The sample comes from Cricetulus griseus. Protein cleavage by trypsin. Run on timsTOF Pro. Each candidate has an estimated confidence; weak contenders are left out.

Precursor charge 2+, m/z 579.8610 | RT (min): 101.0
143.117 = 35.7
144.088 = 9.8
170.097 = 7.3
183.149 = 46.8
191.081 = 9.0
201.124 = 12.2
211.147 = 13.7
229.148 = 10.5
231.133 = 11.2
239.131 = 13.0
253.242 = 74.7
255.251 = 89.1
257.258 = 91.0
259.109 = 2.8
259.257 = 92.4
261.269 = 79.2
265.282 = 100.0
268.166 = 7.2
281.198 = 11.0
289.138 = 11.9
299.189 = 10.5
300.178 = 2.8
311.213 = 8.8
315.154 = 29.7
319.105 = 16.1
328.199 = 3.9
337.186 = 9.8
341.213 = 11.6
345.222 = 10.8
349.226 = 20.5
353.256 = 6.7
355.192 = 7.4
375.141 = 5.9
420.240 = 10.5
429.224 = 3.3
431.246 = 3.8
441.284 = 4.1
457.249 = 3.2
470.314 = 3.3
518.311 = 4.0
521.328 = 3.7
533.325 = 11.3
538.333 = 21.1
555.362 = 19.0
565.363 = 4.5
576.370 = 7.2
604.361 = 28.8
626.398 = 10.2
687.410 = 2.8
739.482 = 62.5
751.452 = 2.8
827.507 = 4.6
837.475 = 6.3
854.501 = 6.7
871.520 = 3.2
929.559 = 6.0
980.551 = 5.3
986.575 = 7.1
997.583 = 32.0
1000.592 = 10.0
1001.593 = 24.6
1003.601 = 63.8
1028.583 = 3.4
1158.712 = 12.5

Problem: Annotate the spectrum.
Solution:
y3-NH3 328.199
y3 345.222
b1 420.240
y4-NH3 441.284
b2 533.325
y5-NH3 538.333
y5 555.362
a3 576.370
b3 604.361
y6 626.398
y7 739.482
b6 871.520
precursor 1158.712

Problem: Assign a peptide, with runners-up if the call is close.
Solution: {"(tmtpro)-DLAPLGIR": "99%"}